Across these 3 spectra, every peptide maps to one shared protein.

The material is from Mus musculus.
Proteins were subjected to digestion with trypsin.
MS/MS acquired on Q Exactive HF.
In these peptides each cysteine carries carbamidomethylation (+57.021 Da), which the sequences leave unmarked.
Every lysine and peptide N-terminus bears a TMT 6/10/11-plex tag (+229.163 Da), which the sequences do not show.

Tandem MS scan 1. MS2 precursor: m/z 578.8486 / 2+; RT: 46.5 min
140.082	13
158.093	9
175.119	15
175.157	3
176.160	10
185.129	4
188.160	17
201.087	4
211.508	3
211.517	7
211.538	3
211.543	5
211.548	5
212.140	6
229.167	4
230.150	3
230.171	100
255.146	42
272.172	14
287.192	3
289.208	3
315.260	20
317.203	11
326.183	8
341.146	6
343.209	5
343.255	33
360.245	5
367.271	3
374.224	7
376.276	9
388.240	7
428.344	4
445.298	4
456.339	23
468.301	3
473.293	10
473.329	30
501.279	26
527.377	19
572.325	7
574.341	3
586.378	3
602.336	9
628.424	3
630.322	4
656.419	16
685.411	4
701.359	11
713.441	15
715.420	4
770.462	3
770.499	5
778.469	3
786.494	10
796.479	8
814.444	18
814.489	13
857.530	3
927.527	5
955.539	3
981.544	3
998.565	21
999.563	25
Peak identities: 175.12 y1 +R, 272.17 y2 +P, 343.21 y3 +A, 501.28 y5 +GT, 630.32 y6 +E, 701.36 y7 +A, 814.44 y8 +I, 343.26 b1 +L, 456.34 b2 +I, 527.38 b3 +A, 656.42 b4 +E, 713.44 b5 +G, 814.49 b6 +T, 158.09 y1-NH3, 255.15 y2-NH3, 326.18 y3-NH3, 796.48 b6-H2O, 315.26 a1, 428.34 a2, 628.42 a4, 786.49 a6, 185.13 internal IA, 201.09 internal AE, 230.17 tag ion
Candidates, best first:
1) LIAEGTAPR (99%)

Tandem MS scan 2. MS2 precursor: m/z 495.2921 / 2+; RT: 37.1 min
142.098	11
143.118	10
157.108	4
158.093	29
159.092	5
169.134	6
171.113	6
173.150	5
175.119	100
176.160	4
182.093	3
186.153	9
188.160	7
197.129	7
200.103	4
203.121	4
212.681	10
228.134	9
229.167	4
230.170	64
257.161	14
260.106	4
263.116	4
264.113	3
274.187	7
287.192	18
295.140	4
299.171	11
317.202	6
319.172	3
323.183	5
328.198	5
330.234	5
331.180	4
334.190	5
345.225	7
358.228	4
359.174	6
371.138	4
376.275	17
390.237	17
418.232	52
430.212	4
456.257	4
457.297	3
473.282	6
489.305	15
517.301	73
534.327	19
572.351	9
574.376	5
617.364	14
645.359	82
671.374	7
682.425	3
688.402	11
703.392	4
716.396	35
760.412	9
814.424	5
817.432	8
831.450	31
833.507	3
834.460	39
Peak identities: 175.12 y1 +R, 274.19 y2 +V, 345.23 y3 +A, 473.28 y4 +Q, 572.35 y5 +V, 703.39 y6 +M, 287.19 b1 +G, 418.23 b2 +M, 517.30 b3 +V, 645.36 b4 +Q, 716.40 b5 +A, 157.11 y1-H2O, 158.09 y1-NH3, 257.16 y2-NH3, 328.20 y3-NH3, 456.26 y4-NH3, 390.24 a2, 489.31 a3, 617.36 a4, 688.40 a5, 143.12 internal AV-CO, 171.11 internal AV, 200.10 internal QA, 228.13 internal VQ, 299.17 internal VQA, 359.17 internal MVQ, 430.21 internal MVQA, 230.17 tag ion
Candidates, best first:
1) GMVQAVR (99%)

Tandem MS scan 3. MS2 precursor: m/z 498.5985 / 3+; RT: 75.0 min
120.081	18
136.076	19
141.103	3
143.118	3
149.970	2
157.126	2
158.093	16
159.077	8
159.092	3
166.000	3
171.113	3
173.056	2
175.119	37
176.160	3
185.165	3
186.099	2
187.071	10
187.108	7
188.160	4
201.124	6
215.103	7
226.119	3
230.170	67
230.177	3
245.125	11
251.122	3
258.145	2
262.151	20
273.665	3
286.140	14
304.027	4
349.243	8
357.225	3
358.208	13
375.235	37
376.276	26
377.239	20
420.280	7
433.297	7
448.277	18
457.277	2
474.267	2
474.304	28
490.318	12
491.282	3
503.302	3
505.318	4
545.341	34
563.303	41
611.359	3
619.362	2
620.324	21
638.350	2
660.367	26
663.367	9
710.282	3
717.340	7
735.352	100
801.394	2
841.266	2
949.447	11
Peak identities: 175.12 y1 +R, 262.15 y2 +S, 375.24 y3 +L, 474.30 y4 +V, 545.34 y5 +A, 660.37 y6 +D, 377.24 b1 +F, 448.28 b2 +A, 563.30 b3 +D, 620.32 b4 +G, 735.35 b5 +D, 949.45 b7 +VD, 158.09 y1-NH3, 245.13 y2-NH3, 357.23 y3-H2O, 358.21 y3-NH3, 457.28 y4-NH3, 717.34 b5-H2O, 349.24 a1, 420.28 a2, 143.12 internal AV-CO, 159.08 internal AD-CO, 171.11 internal AV, 173.06 internal DG, 187.07 internal AD, 187.11 internal DV-CO, 201.12 internal LS, 215.10 internal DV, 286.14 internal VDA, 120.08 imm F, 230.17 tag ion
Candidates, best first:
1) FADGDVDAVLSR (99%)

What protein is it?
Cytosolic 10-formyltetrahydrofolate dehydrogenase (Aldh1l1, Q8R0Y6).

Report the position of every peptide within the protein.
GMVQAVR (175-181), LIAEGTAPR (182-190), FADGDVDAVLSR (815-826).

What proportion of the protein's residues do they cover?
28 of 902 residues (3%).